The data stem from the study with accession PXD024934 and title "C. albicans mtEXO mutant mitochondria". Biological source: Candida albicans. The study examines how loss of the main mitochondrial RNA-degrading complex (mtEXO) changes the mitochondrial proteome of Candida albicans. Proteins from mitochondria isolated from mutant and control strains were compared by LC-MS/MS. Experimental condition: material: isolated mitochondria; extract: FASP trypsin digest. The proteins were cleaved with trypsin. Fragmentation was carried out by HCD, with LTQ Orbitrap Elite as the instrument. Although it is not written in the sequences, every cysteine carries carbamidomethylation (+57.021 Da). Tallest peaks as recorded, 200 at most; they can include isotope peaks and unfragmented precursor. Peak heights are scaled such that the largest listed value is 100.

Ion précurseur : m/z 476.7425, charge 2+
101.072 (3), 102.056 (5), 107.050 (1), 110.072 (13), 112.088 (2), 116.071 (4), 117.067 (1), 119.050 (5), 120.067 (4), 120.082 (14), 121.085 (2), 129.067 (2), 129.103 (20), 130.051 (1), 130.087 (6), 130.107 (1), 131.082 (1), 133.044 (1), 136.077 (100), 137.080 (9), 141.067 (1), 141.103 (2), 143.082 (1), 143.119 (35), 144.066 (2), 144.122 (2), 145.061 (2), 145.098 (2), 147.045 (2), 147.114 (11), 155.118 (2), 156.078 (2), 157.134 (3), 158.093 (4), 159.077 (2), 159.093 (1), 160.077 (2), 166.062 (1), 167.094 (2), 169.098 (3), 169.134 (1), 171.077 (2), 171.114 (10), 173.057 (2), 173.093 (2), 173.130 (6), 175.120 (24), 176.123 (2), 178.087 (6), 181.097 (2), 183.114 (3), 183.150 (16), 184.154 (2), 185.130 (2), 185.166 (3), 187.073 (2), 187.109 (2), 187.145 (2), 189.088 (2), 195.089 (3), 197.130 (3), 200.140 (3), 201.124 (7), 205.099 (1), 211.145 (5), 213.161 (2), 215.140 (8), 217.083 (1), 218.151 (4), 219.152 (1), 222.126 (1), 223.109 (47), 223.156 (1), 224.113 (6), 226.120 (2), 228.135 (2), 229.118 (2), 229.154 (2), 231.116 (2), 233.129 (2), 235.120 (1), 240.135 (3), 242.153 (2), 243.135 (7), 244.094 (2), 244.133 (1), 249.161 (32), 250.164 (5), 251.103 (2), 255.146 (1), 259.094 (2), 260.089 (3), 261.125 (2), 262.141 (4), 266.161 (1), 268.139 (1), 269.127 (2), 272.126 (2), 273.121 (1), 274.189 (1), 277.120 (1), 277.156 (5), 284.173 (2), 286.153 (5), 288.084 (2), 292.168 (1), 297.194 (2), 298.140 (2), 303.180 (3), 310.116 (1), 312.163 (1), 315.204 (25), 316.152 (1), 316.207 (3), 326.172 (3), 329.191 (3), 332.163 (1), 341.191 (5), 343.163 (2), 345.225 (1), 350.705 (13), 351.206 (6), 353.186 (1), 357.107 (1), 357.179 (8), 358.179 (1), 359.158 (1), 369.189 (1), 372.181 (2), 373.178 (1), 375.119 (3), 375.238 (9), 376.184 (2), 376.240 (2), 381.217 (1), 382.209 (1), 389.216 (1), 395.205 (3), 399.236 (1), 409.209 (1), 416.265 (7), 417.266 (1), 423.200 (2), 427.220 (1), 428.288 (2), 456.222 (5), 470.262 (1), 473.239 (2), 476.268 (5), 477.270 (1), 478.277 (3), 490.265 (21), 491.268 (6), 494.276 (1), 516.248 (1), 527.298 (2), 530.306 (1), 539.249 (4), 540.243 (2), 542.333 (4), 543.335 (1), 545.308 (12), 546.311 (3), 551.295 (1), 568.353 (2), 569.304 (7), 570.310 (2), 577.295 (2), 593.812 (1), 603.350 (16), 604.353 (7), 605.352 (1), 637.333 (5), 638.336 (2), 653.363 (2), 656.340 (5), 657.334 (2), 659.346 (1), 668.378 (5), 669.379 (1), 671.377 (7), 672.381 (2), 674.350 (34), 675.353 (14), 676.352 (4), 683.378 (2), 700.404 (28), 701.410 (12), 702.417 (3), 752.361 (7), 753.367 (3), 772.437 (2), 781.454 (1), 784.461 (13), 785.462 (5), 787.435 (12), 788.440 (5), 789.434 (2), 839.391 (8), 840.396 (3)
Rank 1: LSDFTVDR [90%]
Elemental formula: C41H65N11O15
Theoretical neutral mass: 951.4662 Da
Mass error: +4.5 ppm
Bonds covered: 6 of 7
From protein: Cytochrome c oxidase assembly protein COX20, mitochondrial (CAALFM_C702480WA, Q5AH72)
Protein positions: 63-70
Species: Candida albicans
Neutral mass: 951.470 Da
Order not shown by the fragments: V6-D7
Fragment matches: 112.088 (immonium R-17), 120.082 (immonium F), 121.085 (immonium F+i), 158.093 (y1-17), 173.130 (a2), 175.120 (y1), 176.123 (y1+i), 183.114 (b2-18), 201.124 (b2), 273.121 (y2-17), 298.140 (b3-18), 316.152 (b3), 389.216 (y3), 473.239 (y4-17), 490.265 (y4), 491.268 (y4+i), 637.333 (y5), 638.336 (y5+i), 752.361 (y6), 753.367 (y6+i), 839.391 (y7), 840.396 (y7+i)